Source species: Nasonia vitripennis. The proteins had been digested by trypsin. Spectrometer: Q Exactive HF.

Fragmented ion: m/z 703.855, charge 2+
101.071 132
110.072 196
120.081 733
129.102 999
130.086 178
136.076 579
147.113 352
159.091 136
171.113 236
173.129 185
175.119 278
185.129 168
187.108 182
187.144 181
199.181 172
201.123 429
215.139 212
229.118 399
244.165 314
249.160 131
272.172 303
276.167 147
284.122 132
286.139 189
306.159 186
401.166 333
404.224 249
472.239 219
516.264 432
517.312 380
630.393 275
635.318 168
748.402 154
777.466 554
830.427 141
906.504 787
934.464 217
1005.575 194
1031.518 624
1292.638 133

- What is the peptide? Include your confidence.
  EVFPGEIVEMTR
Confidence in the match: high, 99%
Lower-ranked matches: none close

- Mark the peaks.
  immonium F 120.08
y1 175.12
a2 201.12
b2 229.12
y2 276.17
int. PGE 284.12
y9(2+) 516.26
y5 635.32
y6 748.40
y8 934.46
y9 1031.52

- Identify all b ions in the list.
  b2.

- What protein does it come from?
  Amidophosphoribosyltransferase (100122121, A0A7M7HC93), residues 292 to 303.

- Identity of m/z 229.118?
  m/z 229.118 is due to b2, that is, the first 2 residues (EV), charge 1+.

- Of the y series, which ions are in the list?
  y1, y2, y5, y6, y8 and y9.